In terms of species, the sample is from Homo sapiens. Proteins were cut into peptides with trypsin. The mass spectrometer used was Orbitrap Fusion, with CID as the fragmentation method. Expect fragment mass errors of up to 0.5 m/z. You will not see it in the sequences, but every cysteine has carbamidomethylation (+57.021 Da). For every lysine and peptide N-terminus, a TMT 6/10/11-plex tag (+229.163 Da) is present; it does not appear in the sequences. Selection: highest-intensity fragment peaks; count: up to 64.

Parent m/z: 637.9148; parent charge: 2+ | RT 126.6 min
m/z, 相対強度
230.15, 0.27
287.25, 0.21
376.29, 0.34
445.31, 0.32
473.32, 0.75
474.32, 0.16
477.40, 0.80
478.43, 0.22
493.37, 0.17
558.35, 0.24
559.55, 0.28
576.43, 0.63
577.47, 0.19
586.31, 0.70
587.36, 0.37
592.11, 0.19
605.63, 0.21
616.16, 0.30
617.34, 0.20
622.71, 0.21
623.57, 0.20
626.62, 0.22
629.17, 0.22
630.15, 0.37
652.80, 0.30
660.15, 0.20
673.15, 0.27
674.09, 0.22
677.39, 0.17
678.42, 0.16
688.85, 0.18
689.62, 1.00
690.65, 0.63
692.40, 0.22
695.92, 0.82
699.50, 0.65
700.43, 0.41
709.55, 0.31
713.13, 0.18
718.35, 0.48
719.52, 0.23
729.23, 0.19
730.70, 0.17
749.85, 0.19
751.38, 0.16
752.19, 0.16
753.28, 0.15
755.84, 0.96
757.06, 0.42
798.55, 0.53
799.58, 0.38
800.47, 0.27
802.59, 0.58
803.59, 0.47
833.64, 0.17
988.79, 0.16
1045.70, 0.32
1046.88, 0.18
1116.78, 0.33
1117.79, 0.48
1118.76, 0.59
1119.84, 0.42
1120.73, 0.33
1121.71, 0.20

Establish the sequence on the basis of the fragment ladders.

For precursor m/z 637.9148 and charge 2+: neutral mass 1273.815 Da.

Start at 19.018 (water plus a proton) and follow the y series from the C-terminus:
y1 376.29: +357.27 = K(+229.16)
y2 477.40: +101.11 = T
y3 576.43: +99.03 = V
y4 689.62: +113.19 = L/I
y5 802.59: +112.97 = L/I
y6 988.79: +186.20 = W
The last y ion falls 286.03 short of MH+, which corresponds to G with the terminal +229.16

Beginning at a proton (1.007), read the b ions from the N-terminus:
b1 287.25: +286.24 = G with the terminal +229.16
b2 473.32: +186.07 = W
b3 586.31: +112.99 = L/I
b4 699.50: +113.19 = L/I
b5 798.55: +99.05 = V
(MH+ - H2O) less the final b ion: 458.26 = a gap that could be K(+229.16) + T

The peptide matched here is GWILVTK; its mass is calculated as 1273.816 Da. These steps cannot tell L from I.

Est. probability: 0.99
Fragment ions:
b1: 287.25
y1: 376.29
a2: 445.31
b2: 473.32
b2 isotope: 474.32
y2: 477.40
y2 isotope: 478.43
a3: 558.35
y3: 576.43
y3 isotope: 577.47
b3: 586.31
precursor-H2O++: 629.17
y4: 689.62
b4: 699.50
b5: 798.55
y5: 802.59
y6: 988.79